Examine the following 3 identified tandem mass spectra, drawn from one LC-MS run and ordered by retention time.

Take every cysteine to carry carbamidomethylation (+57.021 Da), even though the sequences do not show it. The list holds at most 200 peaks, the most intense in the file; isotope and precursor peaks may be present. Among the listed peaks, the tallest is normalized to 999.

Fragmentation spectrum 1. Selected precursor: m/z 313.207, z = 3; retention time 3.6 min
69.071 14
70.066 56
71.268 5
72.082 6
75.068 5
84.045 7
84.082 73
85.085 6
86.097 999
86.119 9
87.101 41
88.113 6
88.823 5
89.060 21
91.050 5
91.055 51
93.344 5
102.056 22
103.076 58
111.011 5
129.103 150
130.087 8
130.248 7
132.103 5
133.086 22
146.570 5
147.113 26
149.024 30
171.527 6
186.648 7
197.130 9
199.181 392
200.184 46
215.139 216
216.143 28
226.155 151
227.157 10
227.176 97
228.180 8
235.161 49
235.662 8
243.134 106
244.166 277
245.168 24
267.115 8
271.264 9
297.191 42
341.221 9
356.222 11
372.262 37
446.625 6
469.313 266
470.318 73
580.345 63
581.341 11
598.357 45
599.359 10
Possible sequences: {"LILEPKPK": 0.99}
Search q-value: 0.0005
Peak assignments:
immonium P 70.07
immonium E-H2O 84.05
immonium K-NH3 84.08
immonium K-NH3 M+1 85.09
immonium L/I 86.10
immonium L/I M+1 87.10
immonium E 102.06
y1-H2O 129.10
y1-NH3 130.09
y1 147.11
a2 199.18
a2 M+1 200.18
LE-CO internal 215.14
LE-CO internal M+1 216.14
y2-H2O 226.16
y2-H2O M+1 227.16
b2 227.18
b2 M+1 228.18
y4^2 235.16
y4^2 M+1 235.66
LE internal 243.13
y2 244.17
y2 M+1 245.17
y6^2 356.22
y3 372.26
y4 469.31
y4 M+1 470.32
y5-H2O 580.35
y5 598.36
y5 M+1 599.36

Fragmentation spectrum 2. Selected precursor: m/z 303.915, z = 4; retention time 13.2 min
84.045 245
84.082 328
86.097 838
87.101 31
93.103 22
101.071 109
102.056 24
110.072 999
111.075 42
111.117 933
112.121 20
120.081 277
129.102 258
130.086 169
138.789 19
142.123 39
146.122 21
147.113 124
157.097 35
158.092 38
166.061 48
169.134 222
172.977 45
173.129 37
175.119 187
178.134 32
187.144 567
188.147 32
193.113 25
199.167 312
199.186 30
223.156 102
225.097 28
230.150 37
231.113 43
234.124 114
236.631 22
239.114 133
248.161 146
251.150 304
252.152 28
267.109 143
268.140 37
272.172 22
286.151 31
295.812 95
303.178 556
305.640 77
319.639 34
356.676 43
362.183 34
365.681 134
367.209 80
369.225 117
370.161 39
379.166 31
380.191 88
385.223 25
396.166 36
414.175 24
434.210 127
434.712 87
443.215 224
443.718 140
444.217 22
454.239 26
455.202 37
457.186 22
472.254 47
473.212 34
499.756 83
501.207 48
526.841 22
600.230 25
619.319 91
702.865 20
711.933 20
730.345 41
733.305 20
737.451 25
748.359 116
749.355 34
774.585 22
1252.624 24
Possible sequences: {"TILHEFSHTK": 0.99}
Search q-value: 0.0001
Peak assignments:
immonium E-H2O 84.05
immonium K-NH3 84.08
immonium L/I 86.10
immonium L/I M+1 87.10
immonium E 102.06
immonium H 110.07
immonium H M+1 111.08
immonium F 120.08
y1-H2O 129.10
y1-NH3 130.09
y1 147.11
a2 187.14
a2 M+1 188.15
y3^2 193.11
LH-CO internal 223.16
SH internal 225.10
y2-H2O 230.15
y4^2 236.63
HT internal 239.11
y2 248.16
LH internal 251.15
LH internal M+1 252.15
HE internal 267.11
y7^3 295.81
LHE-H2O internal 362.18
y6-H2O^2 365.68
y3-H2O 367.21
LHE internal 380.19
y3 385.22
HEF-H2O internal 396.17
HEF internal 414.18
y7-H2O^2 434.21
y7-H2O^2 M+1 434.71
y7^2 443.22
y7^2 M+1 443.72
y7^2 M+2 444.22
y4-H2O 454.24
y4 472.25
FSHT internal 473.21
y8^2 499.76
HEFS internal 501.21
y5 619.32
y6-H2O 730.35
y6 748.36

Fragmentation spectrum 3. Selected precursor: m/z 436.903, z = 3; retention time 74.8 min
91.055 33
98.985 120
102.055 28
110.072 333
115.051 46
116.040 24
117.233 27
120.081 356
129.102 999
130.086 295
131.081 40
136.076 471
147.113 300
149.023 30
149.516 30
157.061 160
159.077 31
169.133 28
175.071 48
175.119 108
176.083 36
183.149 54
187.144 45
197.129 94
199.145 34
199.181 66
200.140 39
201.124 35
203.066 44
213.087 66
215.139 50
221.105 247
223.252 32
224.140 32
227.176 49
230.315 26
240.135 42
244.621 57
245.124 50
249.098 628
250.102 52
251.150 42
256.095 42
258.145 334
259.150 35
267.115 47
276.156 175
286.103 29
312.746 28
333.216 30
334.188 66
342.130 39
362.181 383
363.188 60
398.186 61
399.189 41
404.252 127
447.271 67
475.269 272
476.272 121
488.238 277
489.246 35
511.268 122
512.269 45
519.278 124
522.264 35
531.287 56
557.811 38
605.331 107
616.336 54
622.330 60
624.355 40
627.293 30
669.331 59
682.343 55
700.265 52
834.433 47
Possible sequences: {"(pyro)-QHILFAKPDEK": 0.99}
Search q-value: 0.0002
Peak assignments:
immonium E 102.06
immonium H 110.07
immonium F 120.08
y1-H2O 129.10
y1-NH3 130.09
y1 147.11
IL-CO internal 199.18
AK internal 200.14
PD internal 213.09
a2 221.11
IL internal 227.18
y4^2 244.62
b2 249.10
b2 M+1 250.10
HI internal 251.15
y2-H2O 258.15
y2-H2O M+1 259.15
y2 276.16
a3 334.19
PDE internal 342.13
b3 362.18
b3 M+1 363.19
a4 447.27
b4 475.27
b4 M+1 476.27
y4 488.24
y4 M+1 489.25
y5 616.34
b5 622.33
y7 834.43
Probable second peptide in the scan: LM(ox)HLLYDASVK/3 at m/z 435.90, with y3 333.22, b3 398.19, y4 404.25, b4 511.27, y5 519.28, b5 624.36, y6 682.34

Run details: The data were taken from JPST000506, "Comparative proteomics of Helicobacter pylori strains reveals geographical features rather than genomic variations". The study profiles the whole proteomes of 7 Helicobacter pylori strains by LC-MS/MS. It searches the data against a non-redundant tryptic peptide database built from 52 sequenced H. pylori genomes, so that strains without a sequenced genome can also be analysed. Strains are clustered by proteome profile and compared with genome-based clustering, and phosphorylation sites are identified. The protease used was trypsin.